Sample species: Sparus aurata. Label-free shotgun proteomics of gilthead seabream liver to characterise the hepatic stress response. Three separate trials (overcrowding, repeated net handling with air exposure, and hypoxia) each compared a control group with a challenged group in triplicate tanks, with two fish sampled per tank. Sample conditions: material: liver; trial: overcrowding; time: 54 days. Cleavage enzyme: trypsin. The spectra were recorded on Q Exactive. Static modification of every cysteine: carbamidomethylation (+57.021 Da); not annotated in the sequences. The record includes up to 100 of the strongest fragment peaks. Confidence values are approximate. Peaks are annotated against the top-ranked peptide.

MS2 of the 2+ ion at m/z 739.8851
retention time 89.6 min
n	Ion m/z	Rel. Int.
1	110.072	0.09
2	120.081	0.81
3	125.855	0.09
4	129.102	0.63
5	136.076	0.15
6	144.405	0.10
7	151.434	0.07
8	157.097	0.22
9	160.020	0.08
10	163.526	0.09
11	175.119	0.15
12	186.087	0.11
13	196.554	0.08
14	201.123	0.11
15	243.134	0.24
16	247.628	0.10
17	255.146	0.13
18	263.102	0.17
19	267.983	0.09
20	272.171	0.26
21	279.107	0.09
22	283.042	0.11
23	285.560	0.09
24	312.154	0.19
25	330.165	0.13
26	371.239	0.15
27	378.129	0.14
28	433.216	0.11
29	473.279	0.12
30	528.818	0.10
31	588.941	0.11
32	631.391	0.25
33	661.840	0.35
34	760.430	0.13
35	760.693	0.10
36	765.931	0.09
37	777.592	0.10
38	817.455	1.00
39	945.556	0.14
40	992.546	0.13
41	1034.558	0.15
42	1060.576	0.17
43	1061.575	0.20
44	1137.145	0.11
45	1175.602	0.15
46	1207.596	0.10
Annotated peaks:
175.119 → y1
272.171 → y2
371.239 → y3
631.391 → y5
760.430 → y6
817.455 → y7
945.556 → y8
473.279 → y8++
1060.576 → y9
1175.602 → y10
661.840 → y11++
157.097 → b2
1207.596 → b11
255.146 → y2-NH3
129.102 → a2
263.102 → internal FD
378.129 → internal FDD
120.081 → immonium F
1061.575 → y9 isotope
Peptide: GVFDDKGEFIVPR
Estimated probability: 0.99
Mass error: -0.6 ppm
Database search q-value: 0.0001
From protein: Phytanoyl-CoA dioxygenase domain-containing protein 1 (PHYHD1, A0A671W6S3)
Position in protein: 98-110
Protein's organism: Sparus aurata
Residues whose order the peaks leave open: G1-V2, F9-I10